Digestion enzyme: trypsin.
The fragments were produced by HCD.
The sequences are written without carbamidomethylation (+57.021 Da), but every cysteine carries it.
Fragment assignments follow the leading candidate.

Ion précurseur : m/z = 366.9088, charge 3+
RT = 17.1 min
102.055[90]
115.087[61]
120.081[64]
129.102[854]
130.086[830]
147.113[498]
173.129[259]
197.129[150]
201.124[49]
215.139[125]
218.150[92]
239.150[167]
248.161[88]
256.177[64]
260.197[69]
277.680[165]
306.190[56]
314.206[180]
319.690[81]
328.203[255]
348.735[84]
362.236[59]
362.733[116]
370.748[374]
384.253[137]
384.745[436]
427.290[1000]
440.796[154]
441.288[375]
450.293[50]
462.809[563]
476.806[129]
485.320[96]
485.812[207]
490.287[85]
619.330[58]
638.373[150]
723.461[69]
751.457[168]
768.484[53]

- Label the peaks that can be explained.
  427.29: y4-NH3
129.10: y1-H2O
130.09: y1-NH3
147.11: y1
384.75: b7²⁺
441.29: b8²⁺
328.20: b6²⁺
314.21: y3-NH3
751.46: b7-NH3
239.15: b2-NH3
277.68: b5²⁺
197.13: int(TL-H2O)
638.37: b6-NH3
476.81: b9²⁺
215.14: int(TL)
218.15: y2
319.69: b6-NH3²⁺
120.08: b2-NH3²⁺
256.18: b2
768.48: b7
201.12: y2-NH3

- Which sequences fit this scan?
  1. VRAARTLLAK	0.99

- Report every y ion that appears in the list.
  y1 and y2.

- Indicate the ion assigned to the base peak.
  The ion observed at m/z 427.290 is y4-NH3. It represents the last 4 residues (LLAK), charge 1+ after loss of ammonia.

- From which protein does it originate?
  Nucleolin (Ncl, P09405), residues 391 to 400.